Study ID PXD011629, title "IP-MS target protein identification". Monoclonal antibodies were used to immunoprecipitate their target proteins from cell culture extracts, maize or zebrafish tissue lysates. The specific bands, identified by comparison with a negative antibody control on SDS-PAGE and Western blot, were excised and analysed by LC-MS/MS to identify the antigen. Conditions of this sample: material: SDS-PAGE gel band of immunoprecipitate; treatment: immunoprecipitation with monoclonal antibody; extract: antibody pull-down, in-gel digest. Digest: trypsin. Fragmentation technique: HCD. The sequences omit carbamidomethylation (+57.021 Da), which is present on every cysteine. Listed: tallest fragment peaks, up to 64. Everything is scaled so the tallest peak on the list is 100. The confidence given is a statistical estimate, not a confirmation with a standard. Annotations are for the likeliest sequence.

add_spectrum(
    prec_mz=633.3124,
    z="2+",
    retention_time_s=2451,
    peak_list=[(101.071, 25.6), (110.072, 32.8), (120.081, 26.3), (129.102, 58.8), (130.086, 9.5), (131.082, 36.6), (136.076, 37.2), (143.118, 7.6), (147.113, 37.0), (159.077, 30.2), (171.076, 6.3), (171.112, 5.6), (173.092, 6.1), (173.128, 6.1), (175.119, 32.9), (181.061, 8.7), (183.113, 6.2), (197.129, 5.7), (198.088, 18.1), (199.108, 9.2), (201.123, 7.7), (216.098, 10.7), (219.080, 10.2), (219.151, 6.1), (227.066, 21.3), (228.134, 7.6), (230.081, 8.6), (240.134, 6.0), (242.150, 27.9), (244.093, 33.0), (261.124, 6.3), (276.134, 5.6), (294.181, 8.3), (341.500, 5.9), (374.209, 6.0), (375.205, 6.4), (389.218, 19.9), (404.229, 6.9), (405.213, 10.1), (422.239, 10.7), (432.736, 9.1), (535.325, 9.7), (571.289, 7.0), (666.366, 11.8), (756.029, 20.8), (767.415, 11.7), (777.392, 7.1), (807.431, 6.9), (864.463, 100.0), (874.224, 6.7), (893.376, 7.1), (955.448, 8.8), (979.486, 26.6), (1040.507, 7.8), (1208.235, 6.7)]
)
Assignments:
ion	m/z
y1 +K	147.113
y2 +F	294.181
y3 +Q	422.239
y4 +L	535.325
y5 +M	666.366
y6 +T	767.415
y7 +P	864.463
y7²⁺	432.736
y8 +D	979.486
b2 +SA	159.077
y1-H2O	129.102
y1-NH3	130.086
y3-H2O	404.229
y3-NH3	405.213
y6-H2O²⁺	375.205
a2	131.082
internal LQF	389.218
internal PTMLQ	571.289
Q immonium	101.071
F immonium	120.081
Top hit: SAQDPTMLQFK
Confidence in the match: confident
Theoretical neutral mass: 1264.6122 Da
Bond coverage: 9 of 10
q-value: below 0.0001
Protein: Cingulin (CGN, Q9P2M7)
Organism: Homo sapiens
Precursor neutral mass: 1264.610 Da
Residues whose order the peaks leave open: S1-A2